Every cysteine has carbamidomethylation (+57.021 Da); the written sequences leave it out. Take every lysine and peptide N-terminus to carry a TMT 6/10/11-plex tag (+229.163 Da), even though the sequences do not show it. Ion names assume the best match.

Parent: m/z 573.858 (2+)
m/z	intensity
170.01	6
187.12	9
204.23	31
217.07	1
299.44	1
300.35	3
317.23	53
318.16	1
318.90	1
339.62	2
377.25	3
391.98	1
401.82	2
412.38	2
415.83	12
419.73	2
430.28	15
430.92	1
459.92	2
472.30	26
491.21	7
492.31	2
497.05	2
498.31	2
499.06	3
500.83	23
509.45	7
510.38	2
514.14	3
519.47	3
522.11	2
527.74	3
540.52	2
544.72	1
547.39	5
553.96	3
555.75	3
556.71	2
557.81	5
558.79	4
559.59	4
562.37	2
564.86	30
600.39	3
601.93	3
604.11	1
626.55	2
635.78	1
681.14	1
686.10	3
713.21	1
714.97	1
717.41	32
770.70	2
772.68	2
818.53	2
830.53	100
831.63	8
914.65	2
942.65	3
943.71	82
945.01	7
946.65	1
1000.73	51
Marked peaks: 204.23 = y2 +GQ, 317.23 = y3 +L, 430.28 = y4 +I, 600.39 = y6 +GL, 377.25 = b1 +F, 547.39 = b3 +GL, 717.41 = b5 +GL, 830.53 = b6 +I, 943.71 = b7 +L, 1000.73 = b8 +G, 187.12 = y2-17, 519.47 = a3, 564.86 = precursor-18^2, 831.63 = b6 iso1
Peptide candidates:
1. FGLGLILGQ | 99%
Mods: only the fixed ones; Formula: C52[13C]4H92N11[15N]O13; Explained intensity: 70%; Bonds covered: 6 of 8; Residues whose order the peaks leave open: G2-L3, G4-L5

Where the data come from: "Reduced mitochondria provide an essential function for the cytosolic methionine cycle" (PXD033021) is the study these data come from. The analysed material came from Paratrimastix pyriformis. Proteins were digested with trypsin. Instrument: Orbitrap Fusion; fragmentation: CID. Fragment tolerance: 0.5 m/z.